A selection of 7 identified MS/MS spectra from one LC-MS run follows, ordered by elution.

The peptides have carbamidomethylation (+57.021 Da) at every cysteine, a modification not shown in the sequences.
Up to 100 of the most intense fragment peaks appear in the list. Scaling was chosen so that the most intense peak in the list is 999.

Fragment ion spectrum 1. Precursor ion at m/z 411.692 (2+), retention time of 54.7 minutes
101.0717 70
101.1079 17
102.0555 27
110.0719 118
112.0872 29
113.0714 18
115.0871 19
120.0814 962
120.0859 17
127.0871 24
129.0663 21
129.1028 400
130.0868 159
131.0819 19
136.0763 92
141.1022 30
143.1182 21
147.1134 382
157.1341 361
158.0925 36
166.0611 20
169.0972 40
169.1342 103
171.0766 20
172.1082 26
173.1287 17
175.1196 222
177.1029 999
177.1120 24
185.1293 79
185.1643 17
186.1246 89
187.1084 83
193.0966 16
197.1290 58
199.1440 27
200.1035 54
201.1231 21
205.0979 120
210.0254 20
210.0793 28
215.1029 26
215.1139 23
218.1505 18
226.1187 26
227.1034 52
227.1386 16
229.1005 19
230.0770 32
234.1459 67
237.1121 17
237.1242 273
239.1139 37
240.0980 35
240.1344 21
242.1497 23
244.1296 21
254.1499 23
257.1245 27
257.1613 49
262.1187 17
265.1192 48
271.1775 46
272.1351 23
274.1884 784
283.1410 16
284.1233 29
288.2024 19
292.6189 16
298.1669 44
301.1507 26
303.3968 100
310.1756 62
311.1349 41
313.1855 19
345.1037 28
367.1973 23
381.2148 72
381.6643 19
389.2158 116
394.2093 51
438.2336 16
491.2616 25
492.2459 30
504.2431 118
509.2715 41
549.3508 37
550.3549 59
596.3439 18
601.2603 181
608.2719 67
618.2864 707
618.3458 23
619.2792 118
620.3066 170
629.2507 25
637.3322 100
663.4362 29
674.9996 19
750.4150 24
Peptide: GFNDDVR (confidence 98%)
Protein match: MICOS complex subunit Mic60 (Mitofilin, P91928)
What each peak is:
112.0872 → imm R-NH3
120.0814 → imm F
158.0925 → y1-NH3
175.1196 → y1
177.1029 → a2
187.1084 → int. DV-CO
205.0979 → b2
215.1029 → int. DV
230.0770 → int. ND
257.1613 → y2-NH3
262.1187 → int. FN
274.1884 → y2
345.1037 → int. NDD
389.2158 → y3
504.2431 → y4
601.2603 → y5-NH3
618.2864 → y5

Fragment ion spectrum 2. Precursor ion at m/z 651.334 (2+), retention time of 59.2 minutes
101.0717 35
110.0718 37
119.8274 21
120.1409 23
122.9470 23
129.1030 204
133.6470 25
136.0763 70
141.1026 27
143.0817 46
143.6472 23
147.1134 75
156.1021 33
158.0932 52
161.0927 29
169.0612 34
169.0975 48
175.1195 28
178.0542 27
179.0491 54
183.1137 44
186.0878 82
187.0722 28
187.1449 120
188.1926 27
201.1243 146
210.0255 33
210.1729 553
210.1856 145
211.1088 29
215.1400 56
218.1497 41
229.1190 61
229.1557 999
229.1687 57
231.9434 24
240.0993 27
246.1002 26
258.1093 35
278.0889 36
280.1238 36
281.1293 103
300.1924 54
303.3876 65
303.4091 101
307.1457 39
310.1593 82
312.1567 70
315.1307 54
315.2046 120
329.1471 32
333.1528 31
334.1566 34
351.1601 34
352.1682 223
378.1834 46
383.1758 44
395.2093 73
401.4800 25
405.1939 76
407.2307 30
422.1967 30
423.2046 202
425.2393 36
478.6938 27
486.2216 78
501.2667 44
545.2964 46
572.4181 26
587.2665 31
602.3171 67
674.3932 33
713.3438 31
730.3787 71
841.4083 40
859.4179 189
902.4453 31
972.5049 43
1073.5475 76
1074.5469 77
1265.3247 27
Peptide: EVTIEQTGEPAK (confidence 99%)
Protein match: Heat shock protein 22 (Hsp22, P02515)
What each peak is:
101.0717 → imm Q
129.1030 → y1-H2O
147.1134 → y1
201.1243 → a2
211.1088 → b2-H2O
218.1497 → y2
229.1190 → b2
312.1567 → b3-H2O
315.2046 → y3
425.2393 → b4-H2O
501.2667 → y5
602.3171 → y6
713.3438 → y7-NH3
730.3787 → y7
841.4083 → b8-NH3
859.4179 → y8
972.5049 → y9
1073.5475 → y10
1074.5469 → y10 isotope

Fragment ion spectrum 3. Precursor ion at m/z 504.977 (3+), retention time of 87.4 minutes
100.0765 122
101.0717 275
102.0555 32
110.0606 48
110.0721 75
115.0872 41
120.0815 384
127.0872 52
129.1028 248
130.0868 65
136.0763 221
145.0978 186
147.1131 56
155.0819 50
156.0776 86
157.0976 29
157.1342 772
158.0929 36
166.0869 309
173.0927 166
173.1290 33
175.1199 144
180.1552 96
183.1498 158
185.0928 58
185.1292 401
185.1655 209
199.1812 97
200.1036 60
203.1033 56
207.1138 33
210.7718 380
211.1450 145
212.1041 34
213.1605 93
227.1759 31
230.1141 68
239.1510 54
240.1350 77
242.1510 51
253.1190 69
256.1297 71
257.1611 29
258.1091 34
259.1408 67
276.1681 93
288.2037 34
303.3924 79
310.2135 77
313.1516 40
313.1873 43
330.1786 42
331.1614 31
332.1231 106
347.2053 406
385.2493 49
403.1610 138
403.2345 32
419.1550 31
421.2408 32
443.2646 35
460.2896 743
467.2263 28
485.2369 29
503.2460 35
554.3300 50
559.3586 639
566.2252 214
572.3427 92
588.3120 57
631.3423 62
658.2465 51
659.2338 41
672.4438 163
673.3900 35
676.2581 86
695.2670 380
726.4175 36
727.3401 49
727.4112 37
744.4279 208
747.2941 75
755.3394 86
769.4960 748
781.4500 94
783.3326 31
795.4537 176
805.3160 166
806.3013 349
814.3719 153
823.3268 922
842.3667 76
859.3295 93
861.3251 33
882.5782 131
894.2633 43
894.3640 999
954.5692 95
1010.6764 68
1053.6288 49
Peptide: ATTTQKLPLVIATR (confidence 99%)
Protein match: Troponin C-akin-1 protein (Tina-1, Q9W0Y1)
What each peak is:
101.0717 → imm Q
145.0978 → a2
155.0819 → b2-H2O
158.0929 → y1-NH3
173.0927 → b2
175.1199 → y1
256.1297 → b3-H2O
259.1408 → y2-NH3
276.1681 → y2
310.2135 → int. PLV
313.1516 → int. TTQ-H2O
330.1786 → y3-NH3
331.1614 → int. TTQ
347.2053 → y3
385.2493 → y7^2+
421.2408 → b8^2+
443.2646 → y4-NH3
460.2896 → y4
485.2369 → b5-H2O
503.2460 → b5
559.3586 → y5
631.3423 → b6
672.4438 → y6
726.4175 → b7-H2O
744.4279 → b7
769.4960 → y7
882.5782 → y8
954.5692 → b9
1010.6764 → y9
1053.6288 → b10

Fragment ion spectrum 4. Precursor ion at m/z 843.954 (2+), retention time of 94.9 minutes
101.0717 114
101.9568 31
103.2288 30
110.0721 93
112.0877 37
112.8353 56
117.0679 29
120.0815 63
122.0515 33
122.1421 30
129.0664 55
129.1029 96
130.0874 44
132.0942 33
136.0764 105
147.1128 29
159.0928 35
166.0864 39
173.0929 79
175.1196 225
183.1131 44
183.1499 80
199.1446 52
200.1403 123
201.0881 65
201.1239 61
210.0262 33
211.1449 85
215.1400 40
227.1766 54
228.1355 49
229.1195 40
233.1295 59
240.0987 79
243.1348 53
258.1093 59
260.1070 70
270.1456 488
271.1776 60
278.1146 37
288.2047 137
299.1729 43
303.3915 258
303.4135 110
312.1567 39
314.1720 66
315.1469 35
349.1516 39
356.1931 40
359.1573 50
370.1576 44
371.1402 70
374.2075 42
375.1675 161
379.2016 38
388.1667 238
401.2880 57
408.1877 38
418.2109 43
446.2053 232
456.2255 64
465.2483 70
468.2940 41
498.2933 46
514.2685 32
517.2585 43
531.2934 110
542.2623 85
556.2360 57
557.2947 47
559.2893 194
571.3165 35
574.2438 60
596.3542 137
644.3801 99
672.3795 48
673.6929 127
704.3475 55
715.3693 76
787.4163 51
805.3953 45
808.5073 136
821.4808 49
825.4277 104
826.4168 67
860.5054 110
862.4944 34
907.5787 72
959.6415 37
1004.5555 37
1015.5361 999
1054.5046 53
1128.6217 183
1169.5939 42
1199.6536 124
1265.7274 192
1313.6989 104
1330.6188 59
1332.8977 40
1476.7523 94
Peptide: IPYNALPLTQHYTR (confidence 99%)
Protein match: GH05406p (mRpS30, Q9VXP3)
What each peak is:
101.0717 → imm Q
110.0721 → imm H
112.0877 → imm R-NH3
136.0764 → imm Y
175.1196 → y1
183.1499 → a2
211.1449 → b2
299.1729 → int. NAL
349.1516 → int. YNA
356.1931 → b3-H2O
374.2075 → b3
375.1675 → int. PYN
446.2053 → int. PYNA
531.2934 → a5
542.2623 → b5-NH3
559.2893 → b5
644.3801 → a6
672.3795 → b6
704.3475 → y5
787.4163 → y13^2+
805.3953 → y6
1015.5361 → y8
1128.6217 → y9
1199.6536 → y10
1313.6989 → y11
1476.7523 → y12

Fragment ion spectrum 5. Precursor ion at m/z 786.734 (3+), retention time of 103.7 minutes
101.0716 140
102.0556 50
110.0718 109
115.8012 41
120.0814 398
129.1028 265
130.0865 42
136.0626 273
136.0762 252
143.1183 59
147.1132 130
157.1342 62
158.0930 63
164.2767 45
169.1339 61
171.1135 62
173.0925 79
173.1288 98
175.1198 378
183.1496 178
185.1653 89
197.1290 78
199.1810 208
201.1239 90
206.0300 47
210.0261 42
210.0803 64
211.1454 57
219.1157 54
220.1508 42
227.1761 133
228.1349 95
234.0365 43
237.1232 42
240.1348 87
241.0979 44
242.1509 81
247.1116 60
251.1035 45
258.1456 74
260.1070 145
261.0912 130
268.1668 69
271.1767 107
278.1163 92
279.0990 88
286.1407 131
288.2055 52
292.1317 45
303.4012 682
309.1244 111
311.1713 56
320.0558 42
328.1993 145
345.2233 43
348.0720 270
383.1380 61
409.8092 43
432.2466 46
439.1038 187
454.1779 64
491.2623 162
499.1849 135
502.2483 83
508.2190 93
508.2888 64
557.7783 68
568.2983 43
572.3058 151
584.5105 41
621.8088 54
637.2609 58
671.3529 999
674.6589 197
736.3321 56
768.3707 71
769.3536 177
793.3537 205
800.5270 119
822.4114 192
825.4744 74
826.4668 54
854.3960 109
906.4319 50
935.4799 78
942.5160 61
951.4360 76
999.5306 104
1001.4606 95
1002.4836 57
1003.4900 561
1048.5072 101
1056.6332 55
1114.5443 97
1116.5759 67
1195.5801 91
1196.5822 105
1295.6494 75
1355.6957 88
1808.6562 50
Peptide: SKMNHNAAFIQLPIGVESNCK (confidence 99%)
Protein match: Elongation factor G, mitochondrial (mEFG1, Q9VM33)
What each peak is:
101.0716 → imm Q
102.0556 → imm E
110.0718 → imm H
120.0814 → imm F
129.1028 → y1-H2O
130.0865 → y1-NH3
147.1132 → y1
502.2483 → y9^2+
508.2190 → y4
557.7783 → b10^2+
621.8088 → b11^2+
637.2609 → y5
736.3321 → y6
793.3537 → y7
854.3960 → b8
906.4319 → y8
1001.4606 → b9
1003.4900 → y9
1114.5443 → b10
1116.5759 → y10
1355.6957 → b12

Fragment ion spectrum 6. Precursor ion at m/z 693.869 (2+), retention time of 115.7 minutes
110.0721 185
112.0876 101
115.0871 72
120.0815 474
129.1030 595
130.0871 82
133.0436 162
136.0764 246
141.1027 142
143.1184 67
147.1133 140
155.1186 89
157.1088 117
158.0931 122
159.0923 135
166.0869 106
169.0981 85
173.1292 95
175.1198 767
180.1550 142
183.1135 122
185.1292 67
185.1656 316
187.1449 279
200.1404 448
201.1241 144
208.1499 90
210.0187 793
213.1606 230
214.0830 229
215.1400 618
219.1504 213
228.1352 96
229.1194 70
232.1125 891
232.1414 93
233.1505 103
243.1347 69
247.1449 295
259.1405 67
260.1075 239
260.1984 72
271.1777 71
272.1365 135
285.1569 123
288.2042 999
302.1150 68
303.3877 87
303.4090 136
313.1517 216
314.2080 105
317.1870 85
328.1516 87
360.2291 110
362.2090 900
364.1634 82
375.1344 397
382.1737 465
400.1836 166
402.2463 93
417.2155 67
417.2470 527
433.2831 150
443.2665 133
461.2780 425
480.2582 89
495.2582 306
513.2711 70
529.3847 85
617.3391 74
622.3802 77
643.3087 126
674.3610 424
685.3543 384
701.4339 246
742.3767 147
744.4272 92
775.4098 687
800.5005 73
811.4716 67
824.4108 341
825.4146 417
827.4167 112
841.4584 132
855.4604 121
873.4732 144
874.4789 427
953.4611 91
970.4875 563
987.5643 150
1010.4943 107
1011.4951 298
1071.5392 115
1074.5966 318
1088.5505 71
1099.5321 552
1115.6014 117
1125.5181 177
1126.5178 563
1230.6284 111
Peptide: RDLEEVLDEIR (confidence 99%)
Protein match: Leucine-rich PPR motif-containing protein, mitochondrial (bsf, Q9VJ86)
What each peak is:
112.0876 → imm R-NH3
157.1088 → y1-H2O
158.0931 → y1-NH3
175.1198 → y1
271.1777 → y2-NH3
272.1365 → b2
288.2042 → y2
313.1517 → b5-H2O^2+
417.2470 → y3
643.3087 → b5
685.3543 → prec-NH3^2+
742.3767 → b6
744.4272 → y6
855.4604 → b7
873.4732 → y7
953.4611 → b8-NH3
970.4875 → b8
1071.5392 → a9
1099.5321 → b9
1115.6014 → y9
1230.6284 → y10
Probably mixed in: CVDWMGGVGFTR (2+, m/z 692.81): b2 260.1075, b3 375.1344, y4 480.2582, y8 824.4108, y9 1010.4943, y10 1125.5181

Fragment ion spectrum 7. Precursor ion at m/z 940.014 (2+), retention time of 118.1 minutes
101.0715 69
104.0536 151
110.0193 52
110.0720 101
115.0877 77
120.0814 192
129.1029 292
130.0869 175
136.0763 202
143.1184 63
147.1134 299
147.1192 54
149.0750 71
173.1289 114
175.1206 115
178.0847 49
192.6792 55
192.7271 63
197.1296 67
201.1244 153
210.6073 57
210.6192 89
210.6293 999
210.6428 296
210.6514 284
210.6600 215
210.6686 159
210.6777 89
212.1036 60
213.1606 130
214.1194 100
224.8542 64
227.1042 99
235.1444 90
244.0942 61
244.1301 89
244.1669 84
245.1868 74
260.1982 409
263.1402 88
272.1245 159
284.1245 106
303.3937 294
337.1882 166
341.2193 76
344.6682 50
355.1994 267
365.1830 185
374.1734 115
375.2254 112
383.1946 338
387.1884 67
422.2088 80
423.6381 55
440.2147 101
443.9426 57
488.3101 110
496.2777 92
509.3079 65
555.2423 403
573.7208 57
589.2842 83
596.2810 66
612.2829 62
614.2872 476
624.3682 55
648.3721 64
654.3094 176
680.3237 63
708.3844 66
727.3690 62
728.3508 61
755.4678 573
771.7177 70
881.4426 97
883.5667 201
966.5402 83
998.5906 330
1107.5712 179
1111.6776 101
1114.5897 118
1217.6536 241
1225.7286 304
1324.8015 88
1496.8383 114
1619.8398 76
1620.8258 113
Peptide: [Gln->pyro-Glu]-QATVGDVNIDKPGILDLK (confidence 99%)
Protein match: Acyl-CoA binding protein 4 (Acbp4, Q9VS20)
What each peak is:
101.0715 → imm Q
129.1029 → y1-H2O
130.0869 → y1-NH3
147.1134 → y1
260.1982 → y2
272.1245 → int. VGD
284.1245 → b3
355.1994 → a4
365.1830 → b4-H2O
375.2254 → y3
383.1946 → b4
422.2088 → b5-H2O
440.2147 → b5
488.3101 → y4
496.2777 → int. PGILD
555.2423 → b6
654.3094 → b7
755.4678 → y7
881.4426 → b9
883.5667 → y8
998.5906 → y9
1111.6776 → y10
1225.7286 → y11
1324.8015 → y12
1496.8383 → y14
1619.8398 → b16

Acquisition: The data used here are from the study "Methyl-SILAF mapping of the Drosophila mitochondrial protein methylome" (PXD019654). The biological material was derived from Drosophila melanogaster. Protease: trypsin. Fragment ions were generated by HCD.